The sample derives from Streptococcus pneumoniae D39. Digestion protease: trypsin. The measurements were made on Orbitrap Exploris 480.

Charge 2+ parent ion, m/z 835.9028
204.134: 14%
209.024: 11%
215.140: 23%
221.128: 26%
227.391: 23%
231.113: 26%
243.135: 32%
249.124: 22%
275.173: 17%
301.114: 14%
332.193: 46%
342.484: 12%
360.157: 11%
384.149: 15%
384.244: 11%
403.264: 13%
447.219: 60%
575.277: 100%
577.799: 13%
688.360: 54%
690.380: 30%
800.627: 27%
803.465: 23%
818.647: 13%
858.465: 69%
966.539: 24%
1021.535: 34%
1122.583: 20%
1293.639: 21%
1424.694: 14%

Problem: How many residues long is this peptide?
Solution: Its length is 17 residues.

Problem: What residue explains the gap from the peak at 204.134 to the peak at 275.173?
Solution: The two peaks differ by 71.039; this matches alanine (A), residue mass 71.037.

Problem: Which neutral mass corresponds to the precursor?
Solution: Result 1669.791 Da; calc: (m/z − 1.00728) × 2.

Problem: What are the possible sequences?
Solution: FTEGNTYGLIGAN[Deamidated]GAGK
Posterior probability: 0.99
Close rivals: none

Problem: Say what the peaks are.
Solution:
  575.277 y7
  858.465 y10
  447.219 y5
  688.360 y8
  332.193 y4
  1021.535 y11
  231.113 b2-H2O
  221.128 a2
  249.124 b2
  1293.639 y14
  1122.583 y12
  275.173 y3
  301.114 EGN internal
  204.134 y2
  360.157 b3-H2O

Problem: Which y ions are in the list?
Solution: y2, y3, y4, y5, y7, y8, y10, y11, y12 and y14.